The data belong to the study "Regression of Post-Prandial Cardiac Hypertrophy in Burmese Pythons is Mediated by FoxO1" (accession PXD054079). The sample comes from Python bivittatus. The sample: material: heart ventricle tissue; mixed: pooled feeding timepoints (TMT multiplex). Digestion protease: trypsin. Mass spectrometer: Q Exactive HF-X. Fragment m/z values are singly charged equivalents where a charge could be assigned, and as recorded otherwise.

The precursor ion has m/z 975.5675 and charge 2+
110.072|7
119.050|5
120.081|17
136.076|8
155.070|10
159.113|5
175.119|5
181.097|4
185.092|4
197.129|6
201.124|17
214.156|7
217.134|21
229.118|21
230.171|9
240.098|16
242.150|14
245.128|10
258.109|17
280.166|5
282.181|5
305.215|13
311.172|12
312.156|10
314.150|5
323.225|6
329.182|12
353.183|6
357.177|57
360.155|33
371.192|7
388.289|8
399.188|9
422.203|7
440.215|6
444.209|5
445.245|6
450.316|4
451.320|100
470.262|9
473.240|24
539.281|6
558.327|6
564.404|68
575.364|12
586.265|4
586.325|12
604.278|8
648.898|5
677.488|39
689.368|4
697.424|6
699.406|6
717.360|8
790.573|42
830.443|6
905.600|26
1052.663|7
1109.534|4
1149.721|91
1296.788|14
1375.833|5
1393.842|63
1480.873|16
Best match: VEQLSPFPFDLLLK[+304.2071]
Conf.: 99%
Monoisotopic mass: 1949.1198 Da; Share of listed intensity explained: 84%; Bond coverage: 12 of 13; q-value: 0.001; Protein match: 2-oxoglutarate dehydrogenase complex component E1 (OGDH, A0A9F2NUW0); Residues the ladder does not order: V1-E2
Fragment annotation:
120.081,immonium F
185.092,internal-SP
201.124,a2
214.156,internal-QL-CO
217.134,internal-PF-CO
229.118,b2
240.098,internal-EQ-H2O
242.150,internal-QL
245.128,internal-PF
258.109,internal-EQ
305.215,intact tag
329.182,a3
353.183,internal-EQL-H2O
357.177,b3
360.155,internal-PFD
371.192,internal-EQL
445.245,internal-LSPF
451.320,y1
470.262,b4
473.240,internal-PFDL
539.281,b5-H2O
564.404,y2
575.364,y7++
586.325,internal-PFDLL
604.278,internal-PFPFD
648.898,y8++
677.488,y3
697.424,y9++
699.406,internal-PFDLLL
717.360,internal-PFPFDL
790.573,y4
905.600,y5
1052.663,y6
1149.721,y7
1296.788,y8
1375.833,y9-H2O
1393.842,y9
1480.873,y10